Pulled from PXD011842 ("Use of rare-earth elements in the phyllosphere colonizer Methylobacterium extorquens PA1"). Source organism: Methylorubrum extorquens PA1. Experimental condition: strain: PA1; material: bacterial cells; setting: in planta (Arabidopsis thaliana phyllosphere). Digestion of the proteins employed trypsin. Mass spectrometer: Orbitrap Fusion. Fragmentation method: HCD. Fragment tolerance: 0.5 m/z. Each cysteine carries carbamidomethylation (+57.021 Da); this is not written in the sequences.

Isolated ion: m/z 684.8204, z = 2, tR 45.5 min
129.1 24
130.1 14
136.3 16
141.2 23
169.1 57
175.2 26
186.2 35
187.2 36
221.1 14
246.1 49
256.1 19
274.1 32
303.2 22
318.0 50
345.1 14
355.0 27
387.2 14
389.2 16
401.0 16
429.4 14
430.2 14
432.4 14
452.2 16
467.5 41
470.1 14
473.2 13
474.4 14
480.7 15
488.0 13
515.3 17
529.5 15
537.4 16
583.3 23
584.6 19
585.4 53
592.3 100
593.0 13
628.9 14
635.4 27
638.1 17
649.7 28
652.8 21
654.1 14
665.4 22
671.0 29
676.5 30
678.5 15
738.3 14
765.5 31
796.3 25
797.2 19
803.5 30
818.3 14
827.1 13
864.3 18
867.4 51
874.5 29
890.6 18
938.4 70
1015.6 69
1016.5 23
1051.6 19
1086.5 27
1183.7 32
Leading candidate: GEMLAAMQSM[Oxidation]GVK
Estimated confidence: 0.90
Competing matches: GEMLAAM[Oxidation]QSMGVK, probability 0.10
Same sequence; the site is what is uncertain.
Calculated monoisotopic mass: 1367.6247 Da; Protein match: Glutamine synthetase (glnA, A0A1S1P5A7); Position in protein: 195-207; Species: Methylorubrum extorquens; Residues the ladder does not order: G1-E2, Q8-M10, V12-K13
Fragment ions (first sequence):
- 938.4: y9
- 169.1: b2-H2O
- 867.4: y8
- 318.0: b3
- 246.1: y2
- 187.2: b2
- 796.3: y7
- 129.1: y1-H2O
- 665.4: y6
- 303.2: y3
- 1051.6: y10